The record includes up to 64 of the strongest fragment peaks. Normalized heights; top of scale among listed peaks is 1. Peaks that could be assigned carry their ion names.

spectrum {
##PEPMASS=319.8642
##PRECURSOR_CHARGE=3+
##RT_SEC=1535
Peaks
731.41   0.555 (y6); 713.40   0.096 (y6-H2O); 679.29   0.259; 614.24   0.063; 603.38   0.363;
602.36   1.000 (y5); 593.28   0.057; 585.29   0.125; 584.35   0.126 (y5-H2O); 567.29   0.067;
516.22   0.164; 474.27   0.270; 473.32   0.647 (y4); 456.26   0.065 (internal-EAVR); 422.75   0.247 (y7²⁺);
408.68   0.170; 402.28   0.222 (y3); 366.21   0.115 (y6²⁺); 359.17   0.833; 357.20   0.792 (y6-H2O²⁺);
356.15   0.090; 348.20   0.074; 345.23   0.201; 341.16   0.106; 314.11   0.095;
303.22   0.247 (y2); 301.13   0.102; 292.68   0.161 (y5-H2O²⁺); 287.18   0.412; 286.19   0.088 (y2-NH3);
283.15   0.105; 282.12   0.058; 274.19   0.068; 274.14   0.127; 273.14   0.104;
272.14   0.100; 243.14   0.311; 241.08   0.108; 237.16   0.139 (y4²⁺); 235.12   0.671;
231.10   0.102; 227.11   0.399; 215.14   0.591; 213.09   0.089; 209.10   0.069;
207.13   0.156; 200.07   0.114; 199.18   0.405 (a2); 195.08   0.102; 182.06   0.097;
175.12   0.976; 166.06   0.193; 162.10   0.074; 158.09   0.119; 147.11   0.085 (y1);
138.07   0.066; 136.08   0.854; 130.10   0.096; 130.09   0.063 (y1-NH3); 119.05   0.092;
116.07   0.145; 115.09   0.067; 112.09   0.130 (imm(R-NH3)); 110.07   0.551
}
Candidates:
  LLEEAVRK	confident, 99%
Explained intensity: 34% | Backbone bonds with an ion: 7 of 7 | From protein: Lipolysis-stimulated lipoprotein receptor (LSR, Q86X29) | Species: Homo sapiens | Observed mass: 956.571 Da | Order not shown by the fragments: none

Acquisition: The sample was sourced from Homo sapiens. Protease used: trypsin. MS/MS fragmentation: HCD.